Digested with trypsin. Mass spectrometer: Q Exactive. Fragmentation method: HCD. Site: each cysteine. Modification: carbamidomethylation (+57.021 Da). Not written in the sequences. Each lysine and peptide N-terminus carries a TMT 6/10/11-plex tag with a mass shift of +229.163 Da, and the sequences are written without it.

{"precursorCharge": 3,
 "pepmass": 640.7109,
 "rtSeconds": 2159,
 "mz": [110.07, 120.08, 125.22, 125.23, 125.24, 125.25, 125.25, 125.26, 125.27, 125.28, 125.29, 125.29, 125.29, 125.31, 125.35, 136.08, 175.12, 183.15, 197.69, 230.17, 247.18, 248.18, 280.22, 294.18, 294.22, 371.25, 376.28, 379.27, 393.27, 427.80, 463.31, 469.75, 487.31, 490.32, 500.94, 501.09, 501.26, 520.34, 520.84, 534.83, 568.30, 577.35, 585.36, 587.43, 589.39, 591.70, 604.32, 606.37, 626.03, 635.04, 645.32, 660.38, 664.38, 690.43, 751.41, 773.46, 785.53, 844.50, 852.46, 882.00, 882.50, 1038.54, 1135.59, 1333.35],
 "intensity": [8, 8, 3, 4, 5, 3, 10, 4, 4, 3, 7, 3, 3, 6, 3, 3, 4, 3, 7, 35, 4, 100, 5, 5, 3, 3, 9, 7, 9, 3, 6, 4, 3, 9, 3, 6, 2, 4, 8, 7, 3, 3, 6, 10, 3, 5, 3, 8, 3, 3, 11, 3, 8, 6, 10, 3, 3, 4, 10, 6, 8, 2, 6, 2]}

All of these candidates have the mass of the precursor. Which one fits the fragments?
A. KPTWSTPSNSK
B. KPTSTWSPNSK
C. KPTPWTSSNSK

KPTPWTSSNSK, candidate C. Matched b and y ions by option: 10 for A, 10 for B and 15 for C.

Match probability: 99%
Explained peaks:
230.17 cleaved tag
294.22 b1^2
376.28 y1
393.27 b3^2
463.31 y2
534.83 b5^2
568.30 y8^2
577.35 y3
585.36 b6^2
587.43 b1
635.04 prec-NH3^3
664.38 y4
751.41 y5
785.53 b3
852.46 y6
1038.54 y7
1135.59 y8